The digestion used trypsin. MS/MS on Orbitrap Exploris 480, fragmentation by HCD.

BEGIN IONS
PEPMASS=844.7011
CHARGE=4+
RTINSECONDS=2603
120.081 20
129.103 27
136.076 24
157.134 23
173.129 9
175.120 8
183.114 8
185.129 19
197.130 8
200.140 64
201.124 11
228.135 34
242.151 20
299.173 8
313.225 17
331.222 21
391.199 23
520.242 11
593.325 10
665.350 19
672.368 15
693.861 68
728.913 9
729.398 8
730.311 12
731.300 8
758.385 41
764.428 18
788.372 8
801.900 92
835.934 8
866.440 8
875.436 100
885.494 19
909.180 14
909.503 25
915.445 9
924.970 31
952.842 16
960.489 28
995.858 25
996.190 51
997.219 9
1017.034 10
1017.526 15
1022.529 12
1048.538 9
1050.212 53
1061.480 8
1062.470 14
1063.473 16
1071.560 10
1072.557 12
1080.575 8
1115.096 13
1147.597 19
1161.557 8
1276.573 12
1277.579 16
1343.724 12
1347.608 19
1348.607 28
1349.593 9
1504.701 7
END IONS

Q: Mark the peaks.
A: [(120.08, "Imm-F"), (136.08, "Imm-Y"), (157.13, "int(IA-28)"), (175.12, "y1"), (185.13, "int(IA)"), (197.13, "int(VP)"), (200.14, "a2"), (228.14, "b2"), (242.15, "int(AGL)"), (331.22, "y2"), (391.20, "b3"), (520.24, "b4"), (593.33, "y12^2+"), (665.35, "y14^2+"), (672.37, "b12^2+"), (693.86, "y15^2+"), (728.91, "b13^2+"), (758.39, "y16^2+"), (764.43, "b14^2+"), (801.90, "y17^2+"), (866.44, "y18-18^2+"), (875.44, "y18^2+"), (885.49, "y27^3+"), (909.18, "y28^3+"), (924.97, "y19^2+"), (952.84, "y29^3+"), (960.49, "y20^2+"), (995.86, "y30^3+"), (996.19, "y30^3+ iso1"), (1017.03, "y21^2+"), (1017.53, "y21^2+ iso1"), (1048.54, "b9"), (1050.21, "y31^3+"), (1115.10, "y23^2+"), (1147.60, "b10"), (1343.72, "b12")]

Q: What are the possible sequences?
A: NLYEMAGLRVPVIAVFSEGGSGGAEAIGLADRR (0.99)

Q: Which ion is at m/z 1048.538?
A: Identity of m/z 1048.538: b9 - the first 9 residues (NLYEMAGLR), charge 1+.

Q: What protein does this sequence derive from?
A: Acetyl-coenzyme A carboxylase carboxyl transferase subunits beta/alpha (DVU_2225, Q729X2, Nitratidesulfovibrio vulgaris), residues 201 to 233.

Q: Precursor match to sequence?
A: Using the theoretical m/z of 844.6924, one obtains an error of +10.3 ppm.